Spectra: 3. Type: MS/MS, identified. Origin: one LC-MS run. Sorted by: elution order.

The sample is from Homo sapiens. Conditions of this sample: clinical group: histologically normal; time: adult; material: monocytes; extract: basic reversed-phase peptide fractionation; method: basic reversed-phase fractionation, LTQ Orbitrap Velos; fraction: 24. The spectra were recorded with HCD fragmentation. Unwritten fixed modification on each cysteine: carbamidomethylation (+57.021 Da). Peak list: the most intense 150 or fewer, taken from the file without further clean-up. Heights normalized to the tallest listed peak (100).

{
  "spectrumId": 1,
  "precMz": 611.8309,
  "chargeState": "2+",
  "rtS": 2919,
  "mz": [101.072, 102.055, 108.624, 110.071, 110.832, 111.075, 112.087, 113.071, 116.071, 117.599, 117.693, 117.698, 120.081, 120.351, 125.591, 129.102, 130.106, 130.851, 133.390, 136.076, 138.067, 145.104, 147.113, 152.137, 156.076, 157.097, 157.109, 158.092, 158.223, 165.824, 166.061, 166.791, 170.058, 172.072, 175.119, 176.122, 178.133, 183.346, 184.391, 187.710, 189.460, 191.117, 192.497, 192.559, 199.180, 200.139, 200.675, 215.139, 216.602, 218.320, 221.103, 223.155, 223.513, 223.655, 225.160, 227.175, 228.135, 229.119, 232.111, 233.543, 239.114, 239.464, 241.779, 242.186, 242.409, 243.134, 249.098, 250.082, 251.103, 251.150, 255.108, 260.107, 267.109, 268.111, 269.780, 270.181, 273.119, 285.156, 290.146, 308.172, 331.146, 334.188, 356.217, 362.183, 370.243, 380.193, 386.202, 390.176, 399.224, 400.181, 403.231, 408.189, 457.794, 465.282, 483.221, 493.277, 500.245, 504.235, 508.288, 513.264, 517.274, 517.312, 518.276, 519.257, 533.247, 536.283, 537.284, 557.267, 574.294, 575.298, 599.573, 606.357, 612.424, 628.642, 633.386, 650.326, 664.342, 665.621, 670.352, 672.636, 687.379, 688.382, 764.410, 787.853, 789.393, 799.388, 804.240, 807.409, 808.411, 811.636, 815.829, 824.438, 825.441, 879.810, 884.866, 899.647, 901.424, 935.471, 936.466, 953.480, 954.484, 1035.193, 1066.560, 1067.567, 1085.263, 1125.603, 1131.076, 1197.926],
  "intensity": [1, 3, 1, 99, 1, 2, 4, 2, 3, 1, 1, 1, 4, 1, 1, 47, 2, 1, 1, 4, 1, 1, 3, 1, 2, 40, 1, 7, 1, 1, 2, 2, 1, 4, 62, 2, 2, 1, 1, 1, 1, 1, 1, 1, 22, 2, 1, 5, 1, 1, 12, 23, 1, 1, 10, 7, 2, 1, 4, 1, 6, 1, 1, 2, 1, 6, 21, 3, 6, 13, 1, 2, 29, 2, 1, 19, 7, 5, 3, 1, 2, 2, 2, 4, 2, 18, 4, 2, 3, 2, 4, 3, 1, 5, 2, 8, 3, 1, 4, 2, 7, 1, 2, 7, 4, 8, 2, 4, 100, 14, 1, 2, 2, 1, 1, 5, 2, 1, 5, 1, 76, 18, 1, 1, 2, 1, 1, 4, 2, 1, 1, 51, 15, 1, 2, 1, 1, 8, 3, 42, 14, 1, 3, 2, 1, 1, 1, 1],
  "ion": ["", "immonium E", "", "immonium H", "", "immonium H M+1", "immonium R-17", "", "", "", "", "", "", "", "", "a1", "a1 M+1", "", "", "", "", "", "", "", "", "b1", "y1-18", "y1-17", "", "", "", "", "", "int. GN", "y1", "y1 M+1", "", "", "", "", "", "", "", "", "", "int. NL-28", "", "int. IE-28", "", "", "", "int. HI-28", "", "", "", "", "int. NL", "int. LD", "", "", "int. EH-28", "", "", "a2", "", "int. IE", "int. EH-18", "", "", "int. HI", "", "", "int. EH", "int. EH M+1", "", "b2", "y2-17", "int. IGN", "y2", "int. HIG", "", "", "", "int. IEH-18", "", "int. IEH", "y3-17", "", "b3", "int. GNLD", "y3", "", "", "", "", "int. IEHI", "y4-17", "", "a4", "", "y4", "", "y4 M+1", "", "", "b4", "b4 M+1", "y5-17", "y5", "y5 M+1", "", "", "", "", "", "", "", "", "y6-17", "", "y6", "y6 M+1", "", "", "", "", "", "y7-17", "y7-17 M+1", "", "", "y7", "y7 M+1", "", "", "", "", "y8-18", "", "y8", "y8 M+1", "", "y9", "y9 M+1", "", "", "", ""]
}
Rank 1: [+43.0058]-LIEHIGNLDR (prob. 0.99)
Molecular formula: C52H87N17O17 | Neutral mass: 1221.647 Da | Order not shown by the fragments: none

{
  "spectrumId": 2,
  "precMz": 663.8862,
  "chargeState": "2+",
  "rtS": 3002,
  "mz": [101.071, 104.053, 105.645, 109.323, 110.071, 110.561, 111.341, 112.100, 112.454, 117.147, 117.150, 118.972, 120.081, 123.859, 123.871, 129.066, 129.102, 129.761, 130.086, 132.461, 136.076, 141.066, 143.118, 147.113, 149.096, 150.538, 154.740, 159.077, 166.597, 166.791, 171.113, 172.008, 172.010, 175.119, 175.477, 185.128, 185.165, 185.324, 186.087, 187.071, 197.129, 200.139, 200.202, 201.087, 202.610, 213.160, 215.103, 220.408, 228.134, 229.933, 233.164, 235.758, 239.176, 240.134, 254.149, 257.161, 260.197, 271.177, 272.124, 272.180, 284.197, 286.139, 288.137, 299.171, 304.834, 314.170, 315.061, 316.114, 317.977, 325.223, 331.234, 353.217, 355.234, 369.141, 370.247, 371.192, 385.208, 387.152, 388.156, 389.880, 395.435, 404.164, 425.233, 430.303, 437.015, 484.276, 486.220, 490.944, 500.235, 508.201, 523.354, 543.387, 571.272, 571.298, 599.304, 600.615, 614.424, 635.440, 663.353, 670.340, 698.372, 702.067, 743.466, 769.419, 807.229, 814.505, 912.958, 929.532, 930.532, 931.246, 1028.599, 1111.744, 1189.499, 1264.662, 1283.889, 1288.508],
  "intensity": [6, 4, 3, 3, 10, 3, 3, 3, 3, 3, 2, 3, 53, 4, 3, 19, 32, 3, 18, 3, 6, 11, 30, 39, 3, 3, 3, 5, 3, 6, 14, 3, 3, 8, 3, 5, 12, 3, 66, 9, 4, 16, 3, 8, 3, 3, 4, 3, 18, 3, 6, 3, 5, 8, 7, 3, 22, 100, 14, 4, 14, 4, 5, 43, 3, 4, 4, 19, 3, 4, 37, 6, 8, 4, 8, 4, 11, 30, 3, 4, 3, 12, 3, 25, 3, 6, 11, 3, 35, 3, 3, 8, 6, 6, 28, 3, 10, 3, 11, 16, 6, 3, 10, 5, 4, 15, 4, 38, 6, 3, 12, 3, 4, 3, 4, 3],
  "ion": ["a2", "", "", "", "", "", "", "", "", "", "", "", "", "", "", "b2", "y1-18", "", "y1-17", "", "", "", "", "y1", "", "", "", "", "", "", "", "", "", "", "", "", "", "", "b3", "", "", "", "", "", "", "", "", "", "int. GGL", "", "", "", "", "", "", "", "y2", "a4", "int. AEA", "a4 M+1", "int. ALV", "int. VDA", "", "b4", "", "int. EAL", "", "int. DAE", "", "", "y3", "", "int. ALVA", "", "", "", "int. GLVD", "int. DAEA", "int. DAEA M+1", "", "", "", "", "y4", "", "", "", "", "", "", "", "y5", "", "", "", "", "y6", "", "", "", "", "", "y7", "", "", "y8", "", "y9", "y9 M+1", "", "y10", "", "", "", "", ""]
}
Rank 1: AGGLVDAEALVALK (prob. 0.99)
Molecular formula: C59H103N15O19 | Neutral mass: 1325.758 Da | Order not shown by the fragments: A1-G2

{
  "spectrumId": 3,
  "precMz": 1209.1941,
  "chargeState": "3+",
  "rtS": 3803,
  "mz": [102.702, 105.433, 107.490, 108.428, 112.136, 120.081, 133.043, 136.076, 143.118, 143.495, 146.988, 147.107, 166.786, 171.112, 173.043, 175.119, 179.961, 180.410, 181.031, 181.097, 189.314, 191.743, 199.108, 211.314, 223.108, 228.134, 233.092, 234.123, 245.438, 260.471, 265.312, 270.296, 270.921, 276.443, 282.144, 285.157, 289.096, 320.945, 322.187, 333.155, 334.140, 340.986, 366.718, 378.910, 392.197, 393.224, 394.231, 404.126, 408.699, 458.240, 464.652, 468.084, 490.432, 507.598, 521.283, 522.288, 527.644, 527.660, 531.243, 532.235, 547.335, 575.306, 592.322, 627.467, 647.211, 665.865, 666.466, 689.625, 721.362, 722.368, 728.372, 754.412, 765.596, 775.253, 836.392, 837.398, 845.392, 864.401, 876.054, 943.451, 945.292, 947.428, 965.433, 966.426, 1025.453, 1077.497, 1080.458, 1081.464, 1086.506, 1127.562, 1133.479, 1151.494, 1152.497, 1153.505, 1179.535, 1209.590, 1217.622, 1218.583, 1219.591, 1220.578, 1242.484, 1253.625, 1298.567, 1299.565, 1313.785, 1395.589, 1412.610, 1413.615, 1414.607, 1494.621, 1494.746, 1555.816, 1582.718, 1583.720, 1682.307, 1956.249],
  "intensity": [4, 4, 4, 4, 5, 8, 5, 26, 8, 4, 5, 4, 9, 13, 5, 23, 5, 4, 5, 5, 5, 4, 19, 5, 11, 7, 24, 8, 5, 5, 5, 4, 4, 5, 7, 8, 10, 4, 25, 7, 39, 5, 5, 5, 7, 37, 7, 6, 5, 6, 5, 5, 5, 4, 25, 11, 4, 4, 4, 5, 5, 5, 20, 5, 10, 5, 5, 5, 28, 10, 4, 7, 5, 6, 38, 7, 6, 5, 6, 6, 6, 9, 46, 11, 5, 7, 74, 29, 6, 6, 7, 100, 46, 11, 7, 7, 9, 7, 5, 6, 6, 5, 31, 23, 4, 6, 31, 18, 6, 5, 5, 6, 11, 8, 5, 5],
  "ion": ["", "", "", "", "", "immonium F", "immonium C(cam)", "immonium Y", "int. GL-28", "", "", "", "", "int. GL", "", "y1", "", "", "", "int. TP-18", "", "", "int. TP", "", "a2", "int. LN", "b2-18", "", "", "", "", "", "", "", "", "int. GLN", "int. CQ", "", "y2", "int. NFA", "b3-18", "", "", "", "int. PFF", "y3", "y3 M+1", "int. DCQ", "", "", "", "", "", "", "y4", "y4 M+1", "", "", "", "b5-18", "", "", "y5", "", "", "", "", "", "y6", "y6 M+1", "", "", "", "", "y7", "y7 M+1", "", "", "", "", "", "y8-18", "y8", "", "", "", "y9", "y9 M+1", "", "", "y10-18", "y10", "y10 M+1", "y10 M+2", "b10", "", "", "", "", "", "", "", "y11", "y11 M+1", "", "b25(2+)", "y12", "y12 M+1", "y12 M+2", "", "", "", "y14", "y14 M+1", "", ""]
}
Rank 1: YSTPTPFFHTFAGDDCQAGLNFADEDEAQAFR (prob. 0.90)
Molecular formula: C161H221N41O54S | Neutral mass: 3624.560 Da | Order not shown by the fragments: Y1-T10, F11-A18, G19-L20